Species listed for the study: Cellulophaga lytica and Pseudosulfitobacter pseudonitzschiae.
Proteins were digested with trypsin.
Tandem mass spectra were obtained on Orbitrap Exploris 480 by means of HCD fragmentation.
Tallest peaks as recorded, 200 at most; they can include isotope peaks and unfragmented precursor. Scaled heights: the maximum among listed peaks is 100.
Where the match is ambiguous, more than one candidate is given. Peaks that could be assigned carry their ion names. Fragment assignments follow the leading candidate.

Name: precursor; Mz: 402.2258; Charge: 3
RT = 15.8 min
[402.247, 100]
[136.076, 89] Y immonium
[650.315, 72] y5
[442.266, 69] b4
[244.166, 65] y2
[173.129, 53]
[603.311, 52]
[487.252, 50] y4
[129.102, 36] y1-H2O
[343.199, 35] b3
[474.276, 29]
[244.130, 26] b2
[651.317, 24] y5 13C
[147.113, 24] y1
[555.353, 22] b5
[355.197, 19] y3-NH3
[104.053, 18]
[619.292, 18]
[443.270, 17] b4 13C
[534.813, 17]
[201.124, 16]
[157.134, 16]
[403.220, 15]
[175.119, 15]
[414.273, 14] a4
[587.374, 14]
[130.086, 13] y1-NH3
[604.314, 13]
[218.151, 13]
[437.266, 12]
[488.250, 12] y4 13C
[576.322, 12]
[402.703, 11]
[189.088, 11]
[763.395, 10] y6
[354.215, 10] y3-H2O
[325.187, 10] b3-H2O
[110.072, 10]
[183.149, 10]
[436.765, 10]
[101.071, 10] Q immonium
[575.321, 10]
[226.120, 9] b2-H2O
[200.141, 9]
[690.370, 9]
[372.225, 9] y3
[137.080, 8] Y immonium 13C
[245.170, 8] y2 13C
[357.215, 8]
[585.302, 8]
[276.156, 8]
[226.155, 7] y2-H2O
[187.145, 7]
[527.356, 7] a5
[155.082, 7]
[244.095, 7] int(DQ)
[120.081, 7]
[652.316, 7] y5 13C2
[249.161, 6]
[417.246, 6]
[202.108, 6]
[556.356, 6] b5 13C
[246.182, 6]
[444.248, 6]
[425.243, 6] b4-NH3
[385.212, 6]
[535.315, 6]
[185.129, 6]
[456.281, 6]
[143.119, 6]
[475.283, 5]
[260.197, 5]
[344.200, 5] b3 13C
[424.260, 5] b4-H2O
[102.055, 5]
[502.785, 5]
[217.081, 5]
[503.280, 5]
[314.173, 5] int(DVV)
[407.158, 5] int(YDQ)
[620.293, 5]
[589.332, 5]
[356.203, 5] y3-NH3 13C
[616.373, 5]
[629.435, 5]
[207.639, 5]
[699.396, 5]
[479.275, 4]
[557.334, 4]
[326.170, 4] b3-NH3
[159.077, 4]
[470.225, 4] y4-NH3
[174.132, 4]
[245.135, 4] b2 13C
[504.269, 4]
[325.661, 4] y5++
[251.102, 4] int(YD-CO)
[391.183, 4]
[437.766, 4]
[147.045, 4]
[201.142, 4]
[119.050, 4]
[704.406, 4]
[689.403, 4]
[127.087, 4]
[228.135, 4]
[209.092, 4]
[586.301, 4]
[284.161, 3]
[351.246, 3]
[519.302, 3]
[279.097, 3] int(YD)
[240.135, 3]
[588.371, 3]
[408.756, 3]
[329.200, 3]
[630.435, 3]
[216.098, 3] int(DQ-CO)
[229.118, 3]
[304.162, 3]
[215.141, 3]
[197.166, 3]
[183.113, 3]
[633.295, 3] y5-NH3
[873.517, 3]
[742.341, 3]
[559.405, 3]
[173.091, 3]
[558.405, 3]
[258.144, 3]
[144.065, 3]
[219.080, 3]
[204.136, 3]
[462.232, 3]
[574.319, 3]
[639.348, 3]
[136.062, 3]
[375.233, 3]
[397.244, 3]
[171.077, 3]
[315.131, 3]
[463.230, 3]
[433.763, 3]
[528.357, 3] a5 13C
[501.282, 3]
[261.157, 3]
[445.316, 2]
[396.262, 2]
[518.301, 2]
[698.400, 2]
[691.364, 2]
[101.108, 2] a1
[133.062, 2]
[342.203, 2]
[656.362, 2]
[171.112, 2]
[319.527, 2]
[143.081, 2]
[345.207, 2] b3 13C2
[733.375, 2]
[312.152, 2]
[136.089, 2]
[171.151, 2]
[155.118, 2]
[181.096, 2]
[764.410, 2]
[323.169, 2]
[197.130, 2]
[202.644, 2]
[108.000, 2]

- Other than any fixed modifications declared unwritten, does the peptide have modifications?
  None.

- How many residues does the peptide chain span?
  10 amino acid residues.

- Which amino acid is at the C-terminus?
  It is lysine (K).

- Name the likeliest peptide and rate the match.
  KDVVLYDQPK (prob. 0.99)

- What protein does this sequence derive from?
  Uncharacterized protein (Celly_2575, F0RIP8, Cellulophaga lytica), residues 164 to 173.

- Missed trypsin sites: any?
  Yes, 1: after K1.

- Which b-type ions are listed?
  b2, b3, b4 and b5.